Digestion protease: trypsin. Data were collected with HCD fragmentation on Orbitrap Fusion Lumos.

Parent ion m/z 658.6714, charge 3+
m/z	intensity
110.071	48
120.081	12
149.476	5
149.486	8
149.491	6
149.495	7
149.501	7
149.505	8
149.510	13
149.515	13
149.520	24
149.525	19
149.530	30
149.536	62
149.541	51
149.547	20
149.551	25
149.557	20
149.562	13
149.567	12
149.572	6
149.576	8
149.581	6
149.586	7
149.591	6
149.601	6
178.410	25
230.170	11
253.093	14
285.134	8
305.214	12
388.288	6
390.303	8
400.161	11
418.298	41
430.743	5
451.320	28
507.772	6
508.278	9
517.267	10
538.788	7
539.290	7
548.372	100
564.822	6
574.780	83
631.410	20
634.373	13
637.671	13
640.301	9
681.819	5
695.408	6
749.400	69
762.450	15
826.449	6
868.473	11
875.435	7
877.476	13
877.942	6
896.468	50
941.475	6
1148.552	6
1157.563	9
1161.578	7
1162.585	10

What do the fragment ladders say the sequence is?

Precursor at m/z 658.6714 and 3+, hence neutral mass 1972.992 Da.

y series | from C-terminus | start H2O + H+ (19.018):
y1 451.320: +432.302 = K(+304.21)
y2 548.372: +97.052 = P
y3 695.408: +147.036 = M(+15.99)
y4 826.449: +131.041 = M
y5 941.475: +115.026 = D
Remaining mass between the last y ion and MH+: 1032.52 = an unresolved gap

Beginning at a proton (1.007), read the b ions from the N-terminus:
b1 418.298: +417.291 = L/I with the terminal +304.21
b3 634.373: +216.075 = a mass that would fit D + T, or E + S
b4 749.400: +115.027 = D
b5 896.468: +147.068 = F
b7 1148.552: +252.084 = a mass that would fit D + H

From b 896.468, y 941.475 and the neutral mass: 137.06 = H

Reading, N- to C-terminus: [TMTpro]-L[216.075 Da]DFHDMM[Oxidation]PK[TMTpro] (unresolved stretches are given as masses). L stands for leucine or isoleucine, which have the same mass.

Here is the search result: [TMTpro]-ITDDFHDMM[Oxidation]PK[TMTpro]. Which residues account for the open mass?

216.075: TD, 216.075 by calculation
Peptide mass: 1972.988 Da (calculated).

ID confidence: 0.98
Ion assignments: 110.071 = H immonium; 120.081 = F immonium; 253.093 = int. HD; 285.134 = int. FH; 305.214 = whole tag; 390.303 = a1; 400.161 = int. DFH; 418.298 = b1; 451.320 = y1; 517.267 = b6^2+; 548.372 = y2; 574.780 = b7^2+; 631.410 = y3-CH4SO; 634.373 = b3; 640.301 = b8^2+; 695.408 = y3; 749.400 = b4; 762.450 = y4-CH4SO; 826.449 = y4; 868.473 = a5; 877.476 = y5-CH4SO; 896.468 = b5; 941.475 = y5; 1148.552 = b7